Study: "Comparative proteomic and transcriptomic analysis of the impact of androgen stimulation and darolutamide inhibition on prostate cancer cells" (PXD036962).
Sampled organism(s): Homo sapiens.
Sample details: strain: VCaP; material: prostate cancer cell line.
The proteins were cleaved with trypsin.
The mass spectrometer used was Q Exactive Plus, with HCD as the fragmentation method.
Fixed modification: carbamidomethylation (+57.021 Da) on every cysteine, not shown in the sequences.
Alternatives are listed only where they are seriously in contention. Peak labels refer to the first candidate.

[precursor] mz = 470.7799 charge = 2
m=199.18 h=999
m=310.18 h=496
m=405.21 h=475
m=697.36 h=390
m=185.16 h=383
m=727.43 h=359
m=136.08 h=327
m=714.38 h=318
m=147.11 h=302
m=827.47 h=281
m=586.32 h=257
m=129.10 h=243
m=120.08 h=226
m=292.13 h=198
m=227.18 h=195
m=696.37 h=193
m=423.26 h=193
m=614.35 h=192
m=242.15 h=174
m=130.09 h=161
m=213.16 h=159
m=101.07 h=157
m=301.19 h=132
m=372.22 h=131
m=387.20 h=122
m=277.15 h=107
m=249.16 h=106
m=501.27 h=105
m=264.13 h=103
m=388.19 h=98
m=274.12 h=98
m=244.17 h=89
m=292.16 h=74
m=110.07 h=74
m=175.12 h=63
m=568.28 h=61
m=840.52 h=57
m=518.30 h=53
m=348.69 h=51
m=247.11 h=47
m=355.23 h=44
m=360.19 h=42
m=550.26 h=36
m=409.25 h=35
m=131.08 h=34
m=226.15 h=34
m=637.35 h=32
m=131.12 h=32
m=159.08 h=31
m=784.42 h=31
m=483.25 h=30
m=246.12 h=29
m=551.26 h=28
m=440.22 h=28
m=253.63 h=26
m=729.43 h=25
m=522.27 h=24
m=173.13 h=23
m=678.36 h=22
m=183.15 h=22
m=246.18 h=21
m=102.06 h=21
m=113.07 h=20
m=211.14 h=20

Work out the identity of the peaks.
a2 (199.18), y2 (310.18), int. LQY (405.21), y5-17 (697.36), immonium Y (136.08), y5 (714.38), y1 (147.11), y6 (827.47), y4 (586.32), y1-18 (129.10), int. QY (292.13), b2 (227.18), y3 (423.26), b5-17 (614.35), int. LQ (242.15), y1-17 (130.09), immonium Q (101.07), int. YL (277.15), int. YL-28 (249.16), b4-17 (501.27), int. QY-28 (264.13), y2-18 (292.16), int. QYLY (568.28), b4 (518.30), b3 (355.23), int. YLY (440.22)

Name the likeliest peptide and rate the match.
LLQYLYK 0.99

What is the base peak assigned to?
The signal at m/z 199.18 is annotated a2: the first 2 residues (LL), charge 1+, minus CO.